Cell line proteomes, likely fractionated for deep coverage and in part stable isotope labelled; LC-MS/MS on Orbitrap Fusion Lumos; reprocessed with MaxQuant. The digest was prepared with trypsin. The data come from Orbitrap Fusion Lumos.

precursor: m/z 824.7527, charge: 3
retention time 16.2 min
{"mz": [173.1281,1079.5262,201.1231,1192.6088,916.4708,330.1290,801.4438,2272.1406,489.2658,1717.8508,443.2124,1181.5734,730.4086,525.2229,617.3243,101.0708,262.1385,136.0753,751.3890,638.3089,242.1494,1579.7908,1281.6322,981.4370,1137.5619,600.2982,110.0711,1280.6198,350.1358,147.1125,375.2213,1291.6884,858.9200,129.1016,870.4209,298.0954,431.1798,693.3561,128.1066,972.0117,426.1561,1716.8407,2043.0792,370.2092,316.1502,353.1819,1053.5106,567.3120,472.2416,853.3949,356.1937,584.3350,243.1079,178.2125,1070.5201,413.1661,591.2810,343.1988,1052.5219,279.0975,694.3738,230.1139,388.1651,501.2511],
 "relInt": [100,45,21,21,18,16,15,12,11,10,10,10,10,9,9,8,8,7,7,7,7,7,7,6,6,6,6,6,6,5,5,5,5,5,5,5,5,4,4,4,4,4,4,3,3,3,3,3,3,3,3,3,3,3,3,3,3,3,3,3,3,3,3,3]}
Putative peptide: TVDDVLIHC(+57.02)QVIYDALQNLDK
Probability correct: 99%
Formula: C108H174N28O36S; Precursor error: -0.1 ppm; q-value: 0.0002; Measured neutral mass: 2471.236 Da
What each peak is: 147.1125 is y1 | 262.1385 is y2 | 375.2213 is y3 | 489.2658 is y4 | 617.3243 is y5 | 730.4086 is y6 | 801.4438 is y7 | 916.4708 is y8 | 1079.5262 is y9 | 1192.6088 is y10 | 1291.6884 is y11 | 1579.7908 is y13 | 1716.8407 is y14 | 858.9200 is y14²⁺ | 972.0117 is y16²⁺ | 2272.1406 is y19 | 201.1231 is b2 | 316.1502 is b3 | 431.1798 is b4 | 1053.5106 is b9 | 1181.5734 is b10 | 591.2810 is b10²⁺ | 1280.6198 is b11 | 129.1016 is y1-H2O | 472.2416 is y4-NH3 | 600.2982 is y5-NH3 | 1070.5201 is y18-NH3²⁺ | 413.1661 is b4-H2O | 173.1281 is a2 | 242.1494 is int(LQ) | 243.1079 is int(QN) | 279.0975 is int(YD) | 298.0954 is int(HC(+57.02)) | 330.1290 is int(VDD) | 350.1358 is int(YDA) | 356.1937 is int(LQN) | 388.1651 is int(C(+57.02)QV) | 426.1561 is int(HC(+57.02)Q) | 443.2124 is int(DDVL) | 501.2511 is int(C(+57.02)QVI) | 525.2229 is int(HC(+57.02)QV) | 101.0708 is imm. Q | 110.0711 is imm. H | 136.0753 is imm. Y | 1281.6322 is b11 isotope